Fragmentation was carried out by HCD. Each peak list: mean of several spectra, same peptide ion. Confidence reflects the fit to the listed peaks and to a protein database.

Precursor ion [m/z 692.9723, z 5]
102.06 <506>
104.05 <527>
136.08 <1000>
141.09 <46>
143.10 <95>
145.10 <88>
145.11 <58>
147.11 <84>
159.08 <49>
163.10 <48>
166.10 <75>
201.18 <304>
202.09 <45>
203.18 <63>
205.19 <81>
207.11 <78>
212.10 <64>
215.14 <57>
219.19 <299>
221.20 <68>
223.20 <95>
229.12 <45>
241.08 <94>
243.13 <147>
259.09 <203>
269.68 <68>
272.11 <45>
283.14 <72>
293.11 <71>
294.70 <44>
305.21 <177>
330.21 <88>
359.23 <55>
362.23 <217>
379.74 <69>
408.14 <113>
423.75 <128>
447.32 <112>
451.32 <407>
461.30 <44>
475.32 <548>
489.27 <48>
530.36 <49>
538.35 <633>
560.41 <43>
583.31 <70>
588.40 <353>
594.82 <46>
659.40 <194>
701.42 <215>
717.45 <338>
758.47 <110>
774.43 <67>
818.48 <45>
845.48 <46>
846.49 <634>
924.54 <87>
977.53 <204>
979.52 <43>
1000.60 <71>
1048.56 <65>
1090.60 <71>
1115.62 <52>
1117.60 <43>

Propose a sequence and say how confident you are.
[iTRAQ8plex]-GLIEEMASAYEDPK[iTRAQ8plex]EVIEFYSK[iTRAQ8plex]
Probability correct: 99%

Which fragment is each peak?
451.32 is y1 | 538.35 is y2 | 269.68 is y2²⁺ | 701.42 is y3 | 489.27 is y5²⁺ | 1090.60 is y6 | 924.54 is y10²⁺ | 362.23 is b1 | 475.32 is b2 | 588.40 is b3 | 717.45 is b4 | 846.49 is b5 | 977.53 is b6 | 1048.56 is b7 | 1117.60 is b8-H2O | 447.32 is a2 | 560.41 is a3 | 159.08 is AS internal | 215.14 is IE-CO internal | 229.12 is EV internal | 241.08 is EE-H2O internal | 243.13 is IE internal | 259.09 is EE internal | 293.11 is YE internal | 408.14 is YED internal | 530.36 is PK[iTRAQ8plex] internal | 659.40 is PK[iTRAQ8plex]E internal | 758.47 is PK[iTRAQ8plex]EV internal | 774.43 is EDPK[iTRAQ8plex] internal | 1000.60 is PK[iTRAQ8plex]EVIE internal | 102.06 is imm E | 104.05 is imm M | 136.08 is imm Y | 305.21 is intact tag

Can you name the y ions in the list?
y1, y2, y3, y5, y6 and y10.

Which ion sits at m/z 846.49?
m/z 846.49 represents b5, namely the first 5 residues (GLIEE), charge 1+.